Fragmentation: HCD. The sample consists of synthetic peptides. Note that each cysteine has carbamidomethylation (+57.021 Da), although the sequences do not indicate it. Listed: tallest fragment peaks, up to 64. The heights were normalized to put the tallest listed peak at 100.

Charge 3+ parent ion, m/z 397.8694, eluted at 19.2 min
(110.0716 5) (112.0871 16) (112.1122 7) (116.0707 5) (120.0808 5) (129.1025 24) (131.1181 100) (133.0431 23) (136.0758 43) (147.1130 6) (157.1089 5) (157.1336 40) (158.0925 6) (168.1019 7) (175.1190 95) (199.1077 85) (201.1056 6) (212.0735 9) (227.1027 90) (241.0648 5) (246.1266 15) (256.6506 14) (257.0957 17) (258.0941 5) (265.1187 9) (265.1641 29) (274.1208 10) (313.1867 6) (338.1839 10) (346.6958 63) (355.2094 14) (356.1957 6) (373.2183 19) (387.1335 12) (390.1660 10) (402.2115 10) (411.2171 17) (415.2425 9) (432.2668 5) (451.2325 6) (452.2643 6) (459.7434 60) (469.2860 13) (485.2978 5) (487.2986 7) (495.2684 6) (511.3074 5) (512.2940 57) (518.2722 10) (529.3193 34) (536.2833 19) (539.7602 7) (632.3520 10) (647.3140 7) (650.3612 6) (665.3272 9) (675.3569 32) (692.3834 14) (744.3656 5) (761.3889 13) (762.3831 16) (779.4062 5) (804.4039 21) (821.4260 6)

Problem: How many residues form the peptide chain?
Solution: A total of 9 residues.

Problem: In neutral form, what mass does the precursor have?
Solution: First m/z − 1.00728, then × 3: 1190.586 Da.

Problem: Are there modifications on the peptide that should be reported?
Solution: Negative.

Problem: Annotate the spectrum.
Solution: 175.1190: y(1) +R; 432.2668: y(3) +TR; 529.3193: y(4) +P; 265.1641: y(4)²⁺; 692.3834: y(5) +Y; 346.6958: y(5)²⁺; 821.4260: y(6) +E; 411.2171: y(6)²⁺; 459.7434: y(7)²⁺ +P; 539.7602: y(8)²⁺ +C; 274.1208: b(2) +LC; 157.1089: y(1)-H2O; 158.0925: y(1)-NH3; 415.2425: y(3)-NH3; 511.3074: y(4)-H2O; 512.2940: y(4)-NH3; 256.6506: y(4)-NH3²⁺; 675.3569: y(5)-NH3; 338.1839: y(5)-NH3²⁺; 804.4039: y(6)-NH3; 402.2115: y(6)-H2O²⁺; 451.2325: y(7)-NH3²⁺; 246.1266: a(2); 199.1077: internal-PT; 227.1027: internal-PE; 355.2094: internal-PTR; 387.1335: internal-CPE; 390.1660: internal-PEY; 518.2722: internal-YPTR; 744.3656: internal-PEYPTR; 112.0871: R-NH3 immonium; 133.0431: C(cam) immonium; 136.0758: Y immonium

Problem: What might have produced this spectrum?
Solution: LCPEYPTRR [99%]